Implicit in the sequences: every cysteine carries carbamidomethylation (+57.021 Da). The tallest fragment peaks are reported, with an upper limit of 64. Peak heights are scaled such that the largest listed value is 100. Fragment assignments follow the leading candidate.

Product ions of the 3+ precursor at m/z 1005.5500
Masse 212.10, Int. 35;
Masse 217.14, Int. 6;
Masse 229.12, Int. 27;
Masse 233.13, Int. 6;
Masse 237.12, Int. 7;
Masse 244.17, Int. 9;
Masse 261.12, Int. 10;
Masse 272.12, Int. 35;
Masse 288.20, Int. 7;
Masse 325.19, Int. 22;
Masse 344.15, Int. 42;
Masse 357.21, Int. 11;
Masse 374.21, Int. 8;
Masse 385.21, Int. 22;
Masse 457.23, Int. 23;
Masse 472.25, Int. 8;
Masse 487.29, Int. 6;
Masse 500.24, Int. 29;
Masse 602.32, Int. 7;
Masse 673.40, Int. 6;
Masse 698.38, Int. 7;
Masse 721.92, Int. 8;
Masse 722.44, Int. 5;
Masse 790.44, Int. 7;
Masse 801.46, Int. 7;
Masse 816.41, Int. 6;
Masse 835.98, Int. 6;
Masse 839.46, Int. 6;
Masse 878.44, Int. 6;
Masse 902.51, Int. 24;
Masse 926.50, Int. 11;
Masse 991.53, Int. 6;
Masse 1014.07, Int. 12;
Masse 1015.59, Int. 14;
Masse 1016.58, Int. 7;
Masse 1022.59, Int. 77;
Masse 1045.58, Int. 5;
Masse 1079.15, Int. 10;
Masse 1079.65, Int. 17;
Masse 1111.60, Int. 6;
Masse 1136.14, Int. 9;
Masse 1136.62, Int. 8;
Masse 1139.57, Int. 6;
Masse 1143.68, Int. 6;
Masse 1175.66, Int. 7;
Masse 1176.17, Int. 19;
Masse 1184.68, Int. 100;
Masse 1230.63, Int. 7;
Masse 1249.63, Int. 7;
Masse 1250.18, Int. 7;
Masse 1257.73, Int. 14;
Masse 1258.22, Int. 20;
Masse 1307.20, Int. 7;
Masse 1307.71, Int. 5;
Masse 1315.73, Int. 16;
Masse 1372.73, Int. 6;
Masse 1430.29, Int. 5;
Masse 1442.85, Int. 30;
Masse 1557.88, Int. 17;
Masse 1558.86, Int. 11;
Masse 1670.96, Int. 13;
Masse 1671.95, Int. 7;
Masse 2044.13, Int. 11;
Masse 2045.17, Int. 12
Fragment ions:
* 212.10 = int. PN
* 229.12 = int. DL
* 233.13 = int. PY-CO
* 261.12 = int. PY
* 272.12 = b(2)
* 288.20 = y(2)
* 325.19 = int. PNL
* 344.15 = int. DLD
* 357.21 = a(3)
* 374.21 = int. LPY
* 385.21 = b(3)
* 472.25 = int. FPNL
* 487.29 = int. LPYL
* 500.24 = b(4)
* 602.32 = int. PYLLD
* 673.40 = y(6)
* 721.92 = y(13) 2+
* 801.46 = y(7)
* 835.98 = y(15) 2+
* 902.51 = y(8)
* 991.53 = b(17)-H2O 2+
* 1014.07 = y(18)-NH3 2+
* 1015.59 = y(9)
* 1022.59 = y(18) 2+
* 1136.14 = y(20) 2+
* 1143.68 = y(10)
* 1175.66 = y(21)-H2O 2+
* 1176.17 = y(21)-NH3 2+
* 1184.68 = y(21) 2+
* 1257.73 = y(11)
* 1258.22 = y(22) 2+
* 1307.20 = y(23)-NH3 2+
* 1315.73 = y(23) 2+
* 1442.85 = y(13)
* 1557.88 = y(14)
* 1670.96 = y(15)
* 2044.13 = y(18)
Likeliest peptide: (+43.01)-LDLDFPNLPYLLDGKNKITQSNAILR
Estimated probability: 85%
Modifications: carbamylation on the N-terminus | Molecular formula: C136H220N36O41 | Theoretical neutral mass: 3013.6237 Da | Explained intensity: 76% | Observed mass: 3013.628 Da | Residues the ladder does not order: L1-D2, N7-L8, P9-L11, G14-K15, S21-I24, L25-R26

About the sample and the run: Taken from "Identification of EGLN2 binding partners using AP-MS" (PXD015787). The sample derives from Homo sapiens. The sample: material: cell lysate GST pull-down; extract: GST affinity purification, tryptic peptides. Proteins were digested with trypsin. Fragmentation: HCD; instrument: Q Exactive.